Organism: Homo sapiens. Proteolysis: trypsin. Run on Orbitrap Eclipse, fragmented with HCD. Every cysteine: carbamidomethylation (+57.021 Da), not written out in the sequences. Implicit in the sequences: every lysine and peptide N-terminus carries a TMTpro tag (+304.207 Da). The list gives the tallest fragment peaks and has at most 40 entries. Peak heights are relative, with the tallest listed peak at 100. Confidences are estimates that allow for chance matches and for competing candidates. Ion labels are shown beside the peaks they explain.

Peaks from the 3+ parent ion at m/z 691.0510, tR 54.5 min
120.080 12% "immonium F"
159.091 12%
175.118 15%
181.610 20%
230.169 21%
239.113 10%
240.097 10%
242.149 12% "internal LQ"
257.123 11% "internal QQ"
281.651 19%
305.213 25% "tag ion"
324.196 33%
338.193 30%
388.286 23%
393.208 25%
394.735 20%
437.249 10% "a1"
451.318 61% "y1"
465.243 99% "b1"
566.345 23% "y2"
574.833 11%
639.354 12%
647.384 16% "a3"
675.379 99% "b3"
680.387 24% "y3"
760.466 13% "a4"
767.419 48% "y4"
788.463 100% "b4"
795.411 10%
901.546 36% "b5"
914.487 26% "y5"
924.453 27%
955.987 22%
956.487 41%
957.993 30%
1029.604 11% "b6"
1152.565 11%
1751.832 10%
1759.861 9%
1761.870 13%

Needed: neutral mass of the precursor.
2070.131 Da, from (m/z − 1.00728) × 3.

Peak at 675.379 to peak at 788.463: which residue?
A residue mass of 113.084, that of leucine or isoleucine (L/I), matches the observed gap of 113.084.

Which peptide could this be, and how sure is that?
CPLLLQQFSNDK
Probability: 99%

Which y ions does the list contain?
y1, y2, y3, y4 and y5.

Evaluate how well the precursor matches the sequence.
Error -5.7 ppm vs. calculated m/z 691.0549.